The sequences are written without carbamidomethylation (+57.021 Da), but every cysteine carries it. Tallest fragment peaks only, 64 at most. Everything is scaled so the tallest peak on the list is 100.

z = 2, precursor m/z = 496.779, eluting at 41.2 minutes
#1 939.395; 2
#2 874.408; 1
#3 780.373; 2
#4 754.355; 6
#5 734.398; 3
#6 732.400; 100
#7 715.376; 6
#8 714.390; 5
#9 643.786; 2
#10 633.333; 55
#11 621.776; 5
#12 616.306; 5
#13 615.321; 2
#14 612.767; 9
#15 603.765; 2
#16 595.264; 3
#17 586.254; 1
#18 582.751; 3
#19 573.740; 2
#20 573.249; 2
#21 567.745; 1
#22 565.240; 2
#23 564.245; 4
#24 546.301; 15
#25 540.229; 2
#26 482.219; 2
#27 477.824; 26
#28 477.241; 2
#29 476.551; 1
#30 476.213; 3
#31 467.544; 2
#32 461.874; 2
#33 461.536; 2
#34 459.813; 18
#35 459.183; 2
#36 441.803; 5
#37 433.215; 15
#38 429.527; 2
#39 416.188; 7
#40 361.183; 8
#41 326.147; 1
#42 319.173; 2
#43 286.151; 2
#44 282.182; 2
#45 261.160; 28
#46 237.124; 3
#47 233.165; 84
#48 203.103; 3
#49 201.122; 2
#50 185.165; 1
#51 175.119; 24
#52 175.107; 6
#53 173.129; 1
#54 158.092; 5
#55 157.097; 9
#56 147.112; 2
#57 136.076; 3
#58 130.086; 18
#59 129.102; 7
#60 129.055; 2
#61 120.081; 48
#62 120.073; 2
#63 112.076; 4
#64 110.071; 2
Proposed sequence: FIVSINGSR (prob. 0.99)
Neutral mass: 991.543 Da; Residues whose order the peaks leave open: F1-I2, G7-S8
Marked peaks: 732.400 = y7; 233.165 = a2; 633.333 = y6; 120.081 = immonium F; 261.160 = b2; 175.119 = y1; 546.301 = y5; 433.215 = y4; 416.188 = y4-17; 715.376 = y7-17; 714.390 = b7-17; 158.092 = y1-17; 616.306 = y6-17; 201.122 = int. SI; 319.173 = y3; 615.321 = y6-18; 173.129 = int. SI-28

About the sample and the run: Organism(s): Homo sapiens. Fragmentation technique: HCD.